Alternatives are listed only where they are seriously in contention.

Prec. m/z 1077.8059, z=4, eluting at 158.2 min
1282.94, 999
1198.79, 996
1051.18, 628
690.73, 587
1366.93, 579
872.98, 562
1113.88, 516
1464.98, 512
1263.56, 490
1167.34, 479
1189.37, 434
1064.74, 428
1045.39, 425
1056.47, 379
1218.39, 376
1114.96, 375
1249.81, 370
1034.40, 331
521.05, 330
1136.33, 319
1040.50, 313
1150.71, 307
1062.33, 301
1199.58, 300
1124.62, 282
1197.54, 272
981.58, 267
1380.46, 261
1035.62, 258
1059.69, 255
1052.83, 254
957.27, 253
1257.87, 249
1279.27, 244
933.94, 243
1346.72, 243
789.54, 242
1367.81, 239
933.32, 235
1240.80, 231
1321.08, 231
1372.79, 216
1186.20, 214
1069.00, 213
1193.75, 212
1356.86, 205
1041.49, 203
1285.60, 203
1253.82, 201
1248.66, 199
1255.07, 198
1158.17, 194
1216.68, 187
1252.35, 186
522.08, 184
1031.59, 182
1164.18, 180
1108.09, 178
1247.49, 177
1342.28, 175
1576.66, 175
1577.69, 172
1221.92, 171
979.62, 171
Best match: [TMT6plex]-K[TMT6plex]AEDLDFWLSTTPPPAPAPAPAPVPSTDEC[Carbamidomethyl]EDAK[TMT6plex]
ID confidence: fairly high
Modifications: a TMT 6/10/11-plex tag on the N-terminus, a TMT 6/10/11-plex tag on K1, carbamidomethylation on C30 and a TMT 6/10/11-plex tag on K34
Molecular formula: C185[13C]12H302N41[15N]3O61S
Calculated monoisotopic mass: 4307.1916 Da
Precursor mass error: +0.7 ppm
Share of listed intensity explained: 24%
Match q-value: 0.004
Neutral mass: 4307.194 Da
Order taken from the database: K1-T12, P13-A18, P21-A22, P23-V24, P25-K34
Peak identities: 1380.46 = y10, 1576.66 = y12, 872.98 = y14(2+), 957.27 = y16(2+), 1221.92 = y22(2+), 1198.79 = b18(2+), 1247.49 = b19(2+), 1282.94 = b20(2+), 1464.98 = b24(2+), 1366.93 = b22(2+) or y25(2+), 1577.69 = y12 isotope

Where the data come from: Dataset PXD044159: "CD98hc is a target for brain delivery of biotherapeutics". The sample comes from Homo sapiens. The proteins were cleaved with trypsin. Instrument used: Orbitrap Fusion. Fragmentation used: CID. Expect fragment mass errors of up to 0.5 m/z.